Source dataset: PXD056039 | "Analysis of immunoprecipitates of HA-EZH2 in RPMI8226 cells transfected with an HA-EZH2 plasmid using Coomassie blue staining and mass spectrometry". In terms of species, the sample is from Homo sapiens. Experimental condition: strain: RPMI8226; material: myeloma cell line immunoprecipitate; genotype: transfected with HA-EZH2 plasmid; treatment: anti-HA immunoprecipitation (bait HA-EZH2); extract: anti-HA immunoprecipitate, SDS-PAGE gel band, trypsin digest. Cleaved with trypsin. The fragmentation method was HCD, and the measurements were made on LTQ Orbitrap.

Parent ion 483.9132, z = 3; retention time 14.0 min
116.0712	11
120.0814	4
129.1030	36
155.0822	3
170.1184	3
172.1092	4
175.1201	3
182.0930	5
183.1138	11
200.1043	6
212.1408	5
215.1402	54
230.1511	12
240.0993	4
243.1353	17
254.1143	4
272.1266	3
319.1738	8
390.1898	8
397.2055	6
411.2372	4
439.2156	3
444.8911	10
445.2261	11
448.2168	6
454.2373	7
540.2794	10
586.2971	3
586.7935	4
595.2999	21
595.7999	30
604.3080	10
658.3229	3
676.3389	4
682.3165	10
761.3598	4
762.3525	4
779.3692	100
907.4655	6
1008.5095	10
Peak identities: 175.12 = y1 | 319.17 = y3 | 448.22 = y4 | 682.32 = y6 | 779.37 = y7 | 390.19 = y7 2+ | 907.47 = y8 | 454.24 = y8 2+ | 1008.51 = y9 | 540.28 = y10 2+ | 604.31 = y11 2+ | 243.14 = b2 | 761.36 = y7-H2O | 762.35 = y7-NH3 | 445.23 = y8-H2O 2+ | 595.30 = y11-H2O 2+ | 595.80 = y11-NH3 2+ | 215.14 = a2 | 172.11 = internal QA-CO | 200.10 = internal QA | 212.14 = internal TK-H2O | 230.15 = internal TK | 254.11 = internal E(+14.02)Q-H2O | 272.13 = internal E(+14.02)Q | 120.08 = imm F
Peptide: VE(+14.02)QATKPSFESGR
Confidence: 0.90
PTMs: methylation on E2
Error: -5.6 ppm
Intensity explained: 77%
Bonds covered: 9 of 12
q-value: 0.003
Precursor neutral mass: 1448.718 Da